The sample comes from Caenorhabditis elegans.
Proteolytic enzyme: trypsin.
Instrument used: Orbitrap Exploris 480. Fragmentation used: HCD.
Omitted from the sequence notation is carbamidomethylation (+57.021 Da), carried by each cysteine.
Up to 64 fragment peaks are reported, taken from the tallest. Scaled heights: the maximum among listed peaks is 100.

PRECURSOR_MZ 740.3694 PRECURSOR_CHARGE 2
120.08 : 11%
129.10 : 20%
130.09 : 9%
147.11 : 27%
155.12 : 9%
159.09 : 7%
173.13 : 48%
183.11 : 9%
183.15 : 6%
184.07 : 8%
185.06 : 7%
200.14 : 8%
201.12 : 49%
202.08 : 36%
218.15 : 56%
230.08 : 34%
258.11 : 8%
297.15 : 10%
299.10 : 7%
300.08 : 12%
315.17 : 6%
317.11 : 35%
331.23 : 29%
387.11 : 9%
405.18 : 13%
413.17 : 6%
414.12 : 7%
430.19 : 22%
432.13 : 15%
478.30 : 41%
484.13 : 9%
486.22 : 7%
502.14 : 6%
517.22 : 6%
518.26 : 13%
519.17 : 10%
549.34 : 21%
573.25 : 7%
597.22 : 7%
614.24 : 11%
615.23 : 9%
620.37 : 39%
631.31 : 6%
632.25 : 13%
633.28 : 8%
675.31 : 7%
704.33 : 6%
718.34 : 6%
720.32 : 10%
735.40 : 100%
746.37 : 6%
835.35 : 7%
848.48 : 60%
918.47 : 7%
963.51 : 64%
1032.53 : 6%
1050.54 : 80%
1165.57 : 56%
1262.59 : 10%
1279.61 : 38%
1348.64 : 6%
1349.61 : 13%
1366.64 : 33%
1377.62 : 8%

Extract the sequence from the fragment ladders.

The 2+ precursor ion, m/z 740.3694, has neutral mass 1478.724 Da.

y ions read from the C-terminal end; the starting point is water plus a proton (19.018):
y1 147.11: +128.09 = K
y2 218.15: +71.04 = A
y3 331.23: +113.08 = L/I
y4 478.30: +147.07 = F
y5 549.34: +71.04 = A
y6 620.37: +71.03 = A
y7 735.40: +115.03 = D
y8 848.48: +113.08 = L/I
y9 963.51: +115.03 = D
y10 1050.54: +87.03 = S
y11 1165.57: +115.03 = D
y12 1279.61: +114.04 = N
y13 1366.64: +87.03 = S
Difference between MH+ and the last y ion: 113.09 = L/I

b series | from N-terminus | start H+ (1.007):
b2 201.12: +200.11 = maybe L/I + S, or T + V; order not shown
b3 315.17: +114.05 = N
b4 430.19: +115.02 = D
b5 517.22: +87.03 = S
b6 632.25: +115.03 = D
b(n) 1262.59: +630.34 = an unresolved gap
Beyond the last b ion, up to the whole peptide (MH+, less water): 199.13 = maybe A + K; order not shown

Matched to LSNDSDIDAAFIAK, 1478.725 Da calc. The steps do not tell L from I, so the letters chosen there are not shown by the ladders.

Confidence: 99%
Fragment annotation: 120.08 (imm F), 129.10 (y1-H2O), 130.09 (y1-NH3), 147.11 (y1), 173.13 (a2), 183.11 (b2-H2O), 184.07 (internal SN-H2O), 200.14 (y2-H2O), 201.12 (b2), 202.08 (internal SN), 218.15 (y2), 230.08 (internal ND), 258.11 (internal DAA), 297.15 (b3-H2O), 299.10 (internal SND-H2O), 315.17 (b3), 317.11 (internal SND), 331.23 (y3), 405.18 (internal DAAF), 413.17 (b4-NH3), 430.19 (b4), 432.13 (internal NDSD), 478.30 (y4), 517.22 (b5), 549.34 (y5), 614.24 (b6-H2O), 620.37 (y6), 632.25 (b6), 675.31 (y13-NH3 2+), 735.40 (y7), 848.48 (y8), 963.51 (y9), 1032.53 (y10-H2O), 1050.54 (y10), 1165.57 (y11), 1262.59 (b12), 1279.61 (y12), 1348.64 (y13-H2O), 1349.61 (y13-NH3), 1366.64 (y13)